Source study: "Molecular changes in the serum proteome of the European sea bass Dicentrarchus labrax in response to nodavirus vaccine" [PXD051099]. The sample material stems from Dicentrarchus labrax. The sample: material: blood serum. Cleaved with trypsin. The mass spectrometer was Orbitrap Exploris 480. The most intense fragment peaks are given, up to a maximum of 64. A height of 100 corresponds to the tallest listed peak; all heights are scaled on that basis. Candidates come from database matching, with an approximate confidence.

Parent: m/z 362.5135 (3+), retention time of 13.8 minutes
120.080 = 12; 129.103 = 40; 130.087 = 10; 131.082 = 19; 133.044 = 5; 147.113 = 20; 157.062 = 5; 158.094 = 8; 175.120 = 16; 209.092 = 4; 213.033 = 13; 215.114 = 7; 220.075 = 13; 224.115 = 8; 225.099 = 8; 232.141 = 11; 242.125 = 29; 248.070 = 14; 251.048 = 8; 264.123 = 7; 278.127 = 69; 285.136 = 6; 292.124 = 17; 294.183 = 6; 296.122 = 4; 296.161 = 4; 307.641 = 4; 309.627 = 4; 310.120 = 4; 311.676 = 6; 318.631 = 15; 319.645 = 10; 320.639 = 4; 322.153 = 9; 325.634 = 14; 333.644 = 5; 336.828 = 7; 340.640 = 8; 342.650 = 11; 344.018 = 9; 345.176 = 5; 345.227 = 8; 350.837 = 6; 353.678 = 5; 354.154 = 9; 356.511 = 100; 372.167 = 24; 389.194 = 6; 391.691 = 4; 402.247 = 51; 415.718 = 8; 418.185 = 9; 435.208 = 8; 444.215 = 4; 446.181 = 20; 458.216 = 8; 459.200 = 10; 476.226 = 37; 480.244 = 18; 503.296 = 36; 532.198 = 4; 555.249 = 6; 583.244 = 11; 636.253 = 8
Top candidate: [+42.0106]-RSC[+57.0215]HTGLGR
Conf.: 0.80
Other possibilities: none close
Measured neutral mass: 1084.519 Da
Fragment matches:
- 175.120: y1
- 232.141: y2
- 345.227: y3
- 402.247: y4
- 503.296: y5
- 444.215: y8(2+)
- 446.181: b3
- 583.244: b4
- 292.124: b4(2+)
- 342.650: b5(2+)
- 158.094: y1-NH3
- 215.114: y2-NH3
- 311.676: y6-H2O(2+)
- 391.691: y7-H2O(2+)
- 435.208: y8-H2O(2+)
- 333.644: b5-H2O(2+)
- 418.185: a3
- 555.249: a4
- 356.511: precursor-H2O(3+)
- 133.044: immonium C(cam)